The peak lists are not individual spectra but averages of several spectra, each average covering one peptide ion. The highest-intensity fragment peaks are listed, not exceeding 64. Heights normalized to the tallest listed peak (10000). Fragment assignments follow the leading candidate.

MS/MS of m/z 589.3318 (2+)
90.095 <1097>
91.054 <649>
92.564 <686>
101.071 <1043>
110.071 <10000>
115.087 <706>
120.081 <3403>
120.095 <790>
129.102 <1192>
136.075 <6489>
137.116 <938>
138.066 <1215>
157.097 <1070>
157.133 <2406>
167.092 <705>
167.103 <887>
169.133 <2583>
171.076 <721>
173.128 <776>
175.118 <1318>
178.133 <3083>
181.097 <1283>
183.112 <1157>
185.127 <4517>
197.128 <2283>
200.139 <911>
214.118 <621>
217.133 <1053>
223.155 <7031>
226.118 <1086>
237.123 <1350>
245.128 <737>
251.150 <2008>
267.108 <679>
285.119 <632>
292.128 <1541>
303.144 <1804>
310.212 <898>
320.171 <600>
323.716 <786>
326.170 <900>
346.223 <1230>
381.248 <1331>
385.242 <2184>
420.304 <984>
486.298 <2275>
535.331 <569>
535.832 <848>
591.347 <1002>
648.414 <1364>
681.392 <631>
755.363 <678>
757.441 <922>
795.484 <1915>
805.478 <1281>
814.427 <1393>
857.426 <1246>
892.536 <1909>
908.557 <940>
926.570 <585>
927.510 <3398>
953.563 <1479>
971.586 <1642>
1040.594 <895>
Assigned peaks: 110.071 imm(H), 223.155 a2, 185.127 y1, 927.510 y8, 385.242 y3, 251.150 b2, 814.427 y7, 346.223 b3-H2O, 1040.594 y9
Sequences that fit: {"HIISINDLSR[Label:13C(6)15N(4)]": "99%"}
Molecular formula: C44[13C]6H86N12[15N]4O16
Monoisotopic mass: 1176.6490 Da
Explained intensity: 31%
Backbone bonds with an ion: 5 of 9
From protein: Aspartate carbamoyltransferase catalytic subunit (pyrB, P0A786)
Protein's organism: Escherichia coli

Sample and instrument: This one is from Escherichia coli. Peptide fragmentation: HCD.